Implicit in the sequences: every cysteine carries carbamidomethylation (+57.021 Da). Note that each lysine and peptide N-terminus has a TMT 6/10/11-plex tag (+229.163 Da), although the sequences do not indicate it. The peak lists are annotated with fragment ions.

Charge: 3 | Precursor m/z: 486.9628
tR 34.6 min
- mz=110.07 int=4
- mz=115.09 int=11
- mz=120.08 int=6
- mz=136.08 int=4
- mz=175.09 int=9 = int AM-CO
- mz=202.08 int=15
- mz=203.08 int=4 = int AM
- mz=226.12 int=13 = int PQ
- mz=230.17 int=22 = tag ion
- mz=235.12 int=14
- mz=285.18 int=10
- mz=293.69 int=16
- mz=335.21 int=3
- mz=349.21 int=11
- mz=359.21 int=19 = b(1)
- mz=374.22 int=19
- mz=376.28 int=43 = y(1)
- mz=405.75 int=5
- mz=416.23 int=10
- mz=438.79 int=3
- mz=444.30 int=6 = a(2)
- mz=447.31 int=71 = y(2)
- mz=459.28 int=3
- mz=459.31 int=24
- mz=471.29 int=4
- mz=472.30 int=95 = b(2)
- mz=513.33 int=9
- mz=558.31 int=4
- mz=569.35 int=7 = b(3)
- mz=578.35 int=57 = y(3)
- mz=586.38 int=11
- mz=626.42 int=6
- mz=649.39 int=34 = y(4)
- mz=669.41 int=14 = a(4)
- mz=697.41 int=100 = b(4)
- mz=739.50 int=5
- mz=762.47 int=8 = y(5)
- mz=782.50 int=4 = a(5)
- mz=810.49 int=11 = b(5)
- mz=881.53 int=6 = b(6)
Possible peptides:
  ELPQLAMAK (0.99)
Elemental formula: C60[13C]8H117N13[15N]2O17S; Monoisotopic mass: 1457.8682 Da; Precursor error: -1.1 ppm; Matched intensity: 73%; Cleavages seen: 8 of 8; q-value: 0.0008; Measured neutral mass: 1457.867 Da

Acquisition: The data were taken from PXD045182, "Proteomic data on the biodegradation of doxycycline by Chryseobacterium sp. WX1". The sample was taken from Chryseobacterium sp. P567. The sample: strain: WX1; material: cells; time: 24 h; medium: doxycycline degradation medium. Digestion was done with trypsin. For these measurements the instrument was Orbitrap Exploris 480 and fragmentation was done by HCD.